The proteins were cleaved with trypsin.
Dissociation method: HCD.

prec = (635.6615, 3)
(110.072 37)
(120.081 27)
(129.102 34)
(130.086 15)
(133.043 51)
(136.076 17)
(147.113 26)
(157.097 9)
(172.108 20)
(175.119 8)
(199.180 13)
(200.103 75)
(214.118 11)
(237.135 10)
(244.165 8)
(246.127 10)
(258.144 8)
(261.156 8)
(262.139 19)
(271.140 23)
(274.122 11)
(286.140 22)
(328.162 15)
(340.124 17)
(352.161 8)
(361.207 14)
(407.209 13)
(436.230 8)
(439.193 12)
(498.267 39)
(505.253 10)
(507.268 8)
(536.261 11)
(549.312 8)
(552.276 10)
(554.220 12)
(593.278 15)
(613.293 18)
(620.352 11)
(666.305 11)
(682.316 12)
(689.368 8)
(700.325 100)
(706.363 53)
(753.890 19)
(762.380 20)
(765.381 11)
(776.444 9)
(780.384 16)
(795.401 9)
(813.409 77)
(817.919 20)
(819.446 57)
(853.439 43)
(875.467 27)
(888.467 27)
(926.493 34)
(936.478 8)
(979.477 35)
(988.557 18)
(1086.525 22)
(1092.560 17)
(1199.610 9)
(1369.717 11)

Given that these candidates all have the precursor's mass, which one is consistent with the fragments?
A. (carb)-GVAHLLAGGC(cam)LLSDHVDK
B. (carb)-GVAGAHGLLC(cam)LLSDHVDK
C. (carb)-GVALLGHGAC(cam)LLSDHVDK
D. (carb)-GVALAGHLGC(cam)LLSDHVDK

Result: B, (carb)-GVAGAHGLLC(cam)LLSDHVDK. Match counts for b and y ions: 17 for A, 24 for B, 17 for C and 17 for D.

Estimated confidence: confident
What each peak is:
110.07 immonium H
129.10 y1-H2O
130.09 y1-NH3
133.04 immonium C(cam)
147.11 y1
172.11 a2
200.10 b2
237.14 internal-HV
246.13 internal-LC(cam)-CO
262.14 y2
271.14 b3
274.12 internal-LC(cam)
328.16 b4
340.12 internal-SDH
352.16 internal-DHV
361.21 y3
407.21 y7++
439.19 internal-SDHV
498.27 y4
536.26 b6
593.28 b7
613.29 y5
682.32 y6-H2O
700.33 y6
706.36 b8
753.89 y13++
795.40 y7-H2O
813.41 y7
817.92 y15++
819.45 b9
853.44 y16++
926.49 y8
979.48 b10
1086.53 y9
1092.56 b11
1199.61 y10
1369.72 y12